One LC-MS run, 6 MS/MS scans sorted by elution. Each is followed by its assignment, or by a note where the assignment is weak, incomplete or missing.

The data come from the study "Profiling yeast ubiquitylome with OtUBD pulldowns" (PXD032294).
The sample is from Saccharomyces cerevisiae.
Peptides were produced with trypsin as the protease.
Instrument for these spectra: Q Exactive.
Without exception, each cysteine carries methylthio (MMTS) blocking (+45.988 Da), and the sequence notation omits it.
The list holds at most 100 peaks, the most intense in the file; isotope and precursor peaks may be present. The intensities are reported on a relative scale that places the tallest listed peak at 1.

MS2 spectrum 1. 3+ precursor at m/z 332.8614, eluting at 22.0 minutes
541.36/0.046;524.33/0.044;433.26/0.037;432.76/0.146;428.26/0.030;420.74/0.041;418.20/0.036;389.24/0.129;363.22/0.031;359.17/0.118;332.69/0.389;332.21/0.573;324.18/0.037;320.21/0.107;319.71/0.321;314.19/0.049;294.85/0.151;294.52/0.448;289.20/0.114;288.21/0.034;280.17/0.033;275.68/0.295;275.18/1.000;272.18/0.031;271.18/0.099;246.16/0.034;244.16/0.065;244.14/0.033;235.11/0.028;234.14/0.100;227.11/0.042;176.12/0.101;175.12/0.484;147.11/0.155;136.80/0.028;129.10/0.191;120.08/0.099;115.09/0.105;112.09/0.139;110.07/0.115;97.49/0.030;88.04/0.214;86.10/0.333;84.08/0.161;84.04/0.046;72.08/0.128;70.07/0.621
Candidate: DSRPPIRR (low)
Neutral mass: 995.562 Da
Peak labels:
  175.12 y1 +R
  541.36 y4 +PIR
  271.18 y4(2+)
  319.71 y5(2+) +P
  294.52 y7(3+) +SR
  359.17 b3 +DSR
  314.19 y2-NH3
  524.33 y4-NH3
  389.24 y6-NH3(2+)
  432.76 y7-NH3(2+)
  88.04 a1
  244.14 SR internal
  70.07 imm(P)
  86.10 imm(L/I)
  112.09 imm(R-NH3)
  176.12 y1 isotope
  294.85 y7(3+) isotope
  320.21 y5(2+) isotope
  433.26 y7-NH3(2+) isotope

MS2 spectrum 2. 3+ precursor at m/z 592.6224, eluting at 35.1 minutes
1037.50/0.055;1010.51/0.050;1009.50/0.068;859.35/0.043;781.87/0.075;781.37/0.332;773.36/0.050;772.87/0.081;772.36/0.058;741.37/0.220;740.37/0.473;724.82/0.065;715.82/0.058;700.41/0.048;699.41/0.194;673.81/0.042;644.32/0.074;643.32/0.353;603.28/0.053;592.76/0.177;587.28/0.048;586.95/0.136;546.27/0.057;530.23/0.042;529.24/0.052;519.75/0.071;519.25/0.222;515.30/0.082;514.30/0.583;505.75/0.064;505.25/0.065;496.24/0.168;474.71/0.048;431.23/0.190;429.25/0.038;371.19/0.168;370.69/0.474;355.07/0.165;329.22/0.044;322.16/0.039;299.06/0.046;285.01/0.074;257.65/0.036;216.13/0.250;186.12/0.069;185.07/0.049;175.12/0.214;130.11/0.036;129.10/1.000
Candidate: no confident match
Neutral mass: 1774.845 Da

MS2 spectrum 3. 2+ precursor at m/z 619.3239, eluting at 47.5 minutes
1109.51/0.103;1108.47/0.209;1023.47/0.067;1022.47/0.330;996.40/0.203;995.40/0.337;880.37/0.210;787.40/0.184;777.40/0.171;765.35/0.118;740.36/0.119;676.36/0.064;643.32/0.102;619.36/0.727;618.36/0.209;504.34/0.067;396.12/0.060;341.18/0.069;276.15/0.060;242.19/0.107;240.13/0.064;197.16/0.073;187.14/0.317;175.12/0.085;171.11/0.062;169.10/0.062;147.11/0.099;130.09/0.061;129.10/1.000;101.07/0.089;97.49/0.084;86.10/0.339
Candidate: KGFQTITGEEK (fairly high)
Molecular formula: C54H88N14O19
Neutral mass: 1236.633 Da
Peak labels:
  147.11 y1 +K
  276.15 y2 +E
  676.36 y6
  777.40 y7 +T
  129.10 y1-H2O
  130.09 y1-NH3
  169.10 b2-NH3
  86.10 imm(L/I)
  101.07 imm(Q)

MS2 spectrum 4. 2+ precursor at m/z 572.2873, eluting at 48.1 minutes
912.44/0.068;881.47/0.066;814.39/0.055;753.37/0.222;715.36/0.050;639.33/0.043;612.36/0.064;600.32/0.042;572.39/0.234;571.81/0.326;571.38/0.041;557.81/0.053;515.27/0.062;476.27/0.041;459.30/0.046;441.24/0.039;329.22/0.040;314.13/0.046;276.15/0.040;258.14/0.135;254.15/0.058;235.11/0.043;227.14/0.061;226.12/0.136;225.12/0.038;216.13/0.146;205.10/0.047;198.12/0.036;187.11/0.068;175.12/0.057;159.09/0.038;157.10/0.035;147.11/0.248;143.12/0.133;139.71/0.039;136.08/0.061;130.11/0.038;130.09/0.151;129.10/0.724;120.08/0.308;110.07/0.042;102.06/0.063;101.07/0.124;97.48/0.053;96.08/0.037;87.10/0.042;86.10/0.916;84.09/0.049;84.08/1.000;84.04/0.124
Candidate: FDKNYSLEK (high)
Molecular formula: C52H78N12O17
Neutral mass: 1142.560 Da
Peak labels:
  147.11 y1 +K
  276.15 y2 +E
  476.27 y4 +SL
  639.33 y5 +Y
  753.37 y6 +N
  881.47 y7 +K
  441.24 y7(2+)
  129.10 y1-H2O
  130.09 y1-NH3
  258.14 y2-H2O
  235.11 a2
  84.04 imm(E-H2O)
  84.08 imm(K-NH3)
  86.10 imm(L/I)
  102.06 imm(E)
  120.08 imm(F)
  136.08 imm(Y)
  87.10 imm(L/I) isotope
  130.11 y1-H2O isotope

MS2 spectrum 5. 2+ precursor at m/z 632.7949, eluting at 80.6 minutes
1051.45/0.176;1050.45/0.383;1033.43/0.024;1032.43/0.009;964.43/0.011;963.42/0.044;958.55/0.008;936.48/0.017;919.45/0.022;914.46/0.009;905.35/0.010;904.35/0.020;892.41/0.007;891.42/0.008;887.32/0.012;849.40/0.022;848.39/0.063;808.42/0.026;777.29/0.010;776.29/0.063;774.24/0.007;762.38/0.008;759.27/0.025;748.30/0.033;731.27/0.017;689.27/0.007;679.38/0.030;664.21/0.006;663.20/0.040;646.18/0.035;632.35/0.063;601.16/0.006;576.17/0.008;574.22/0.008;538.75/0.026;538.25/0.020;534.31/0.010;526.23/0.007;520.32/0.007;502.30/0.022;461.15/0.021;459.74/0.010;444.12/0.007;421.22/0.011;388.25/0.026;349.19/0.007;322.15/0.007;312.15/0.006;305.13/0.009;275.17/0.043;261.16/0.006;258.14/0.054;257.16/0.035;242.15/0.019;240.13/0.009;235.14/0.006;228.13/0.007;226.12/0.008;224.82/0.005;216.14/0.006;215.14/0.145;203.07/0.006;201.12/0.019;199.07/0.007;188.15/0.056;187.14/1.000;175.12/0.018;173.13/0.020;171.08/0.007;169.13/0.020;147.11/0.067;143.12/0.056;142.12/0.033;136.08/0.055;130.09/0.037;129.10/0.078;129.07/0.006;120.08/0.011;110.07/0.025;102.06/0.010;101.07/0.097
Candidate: unassigned
Neutral mass: 1263.575 Da

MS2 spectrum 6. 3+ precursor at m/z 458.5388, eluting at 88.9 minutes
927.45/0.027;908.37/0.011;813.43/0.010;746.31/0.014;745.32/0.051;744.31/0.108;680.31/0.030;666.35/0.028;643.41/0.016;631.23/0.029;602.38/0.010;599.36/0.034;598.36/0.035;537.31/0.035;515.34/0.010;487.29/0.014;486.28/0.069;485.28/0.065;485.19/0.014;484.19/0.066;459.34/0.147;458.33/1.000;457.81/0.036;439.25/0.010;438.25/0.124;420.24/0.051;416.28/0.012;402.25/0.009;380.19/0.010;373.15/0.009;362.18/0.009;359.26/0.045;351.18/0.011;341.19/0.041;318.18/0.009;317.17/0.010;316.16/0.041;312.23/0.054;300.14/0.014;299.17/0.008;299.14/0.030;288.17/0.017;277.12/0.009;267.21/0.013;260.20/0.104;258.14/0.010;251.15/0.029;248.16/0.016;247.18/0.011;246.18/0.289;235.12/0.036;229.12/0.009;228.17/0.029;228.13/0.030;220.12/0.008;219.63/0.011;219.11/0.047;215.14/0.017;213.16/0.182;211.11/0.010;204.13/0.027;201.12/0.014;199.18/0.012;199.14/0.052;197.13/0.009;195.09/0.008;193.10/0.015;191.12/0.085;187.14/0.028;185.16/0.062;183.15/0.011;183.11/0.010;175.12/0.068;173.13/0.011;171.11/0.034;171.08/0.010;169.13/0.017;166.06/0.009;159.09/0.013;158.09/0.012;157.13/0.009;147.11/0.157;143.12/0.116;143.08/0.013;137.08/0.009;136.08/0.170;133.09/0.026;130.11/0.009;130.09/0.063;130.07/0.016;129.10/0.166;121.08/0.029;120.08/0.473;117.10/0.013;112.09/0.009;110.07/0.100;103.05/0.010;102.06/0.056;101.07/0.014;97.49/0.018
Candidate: no peptide assigned
Neutral mass: 1372.595 Da